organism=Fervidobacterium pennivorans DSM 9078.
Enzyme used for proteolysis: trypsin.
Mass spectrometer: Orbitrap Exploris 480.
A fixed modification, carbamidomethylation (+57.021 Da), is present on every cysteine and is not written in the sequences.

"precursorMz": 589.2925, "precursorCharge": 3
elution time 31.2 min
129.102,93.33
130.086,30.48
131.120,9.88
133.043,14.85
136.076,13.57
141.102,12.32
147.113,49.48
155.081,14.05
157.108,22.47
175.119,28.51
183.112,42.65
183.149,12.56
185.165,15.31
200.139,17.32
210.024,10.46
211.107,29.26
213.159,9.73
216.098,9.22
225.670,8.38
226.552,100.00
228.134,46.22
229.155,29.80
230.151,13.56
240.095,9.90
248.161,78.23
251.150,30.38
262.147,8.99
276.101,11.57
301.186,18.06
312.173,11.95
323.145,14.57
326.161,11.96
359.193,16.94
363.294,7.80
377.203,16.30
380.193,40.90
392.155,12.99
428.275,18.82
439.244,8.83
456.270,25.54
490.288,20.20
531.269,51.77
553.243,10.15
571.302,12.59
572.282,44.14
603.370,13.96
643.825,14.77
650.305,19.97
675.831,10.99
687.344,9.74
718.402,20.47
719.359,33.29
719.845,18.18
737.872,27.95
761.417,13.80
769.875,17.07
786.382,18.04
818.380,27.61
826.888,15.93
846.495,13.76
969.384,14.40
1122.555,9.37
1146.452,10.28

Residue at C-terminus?
Lysine, i.e. K.

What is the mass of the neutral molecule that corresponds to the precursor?
Applying (m/z − 1.00728) × 3 yields 1764.856 Da.

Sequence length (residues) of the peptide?
Peptide length = 15 residues.

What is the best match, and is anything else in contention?
LNTSNNEM[Oxidation]KDLLETK
Confidence in the match: 0.99
Close rivals: none close

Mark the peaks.
129.102,y1-H2O
248.161,y2
147.113,y1
228.134,b2
130.086,y1-NH3
211.107,b2-NH3
737.872,y13-CH4SO++
818.380,y14-NH3++
718.402,y6
490.288,y4
301.186,a3
200.139,a2
769.875,y13++
359.193,y3-H2O
377.203,y3
826.888,y14++
603.370,y5
846.495,y7
230.151,y2-H2O
675.831,y11++

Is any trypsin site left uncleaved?
1 missed, following K9.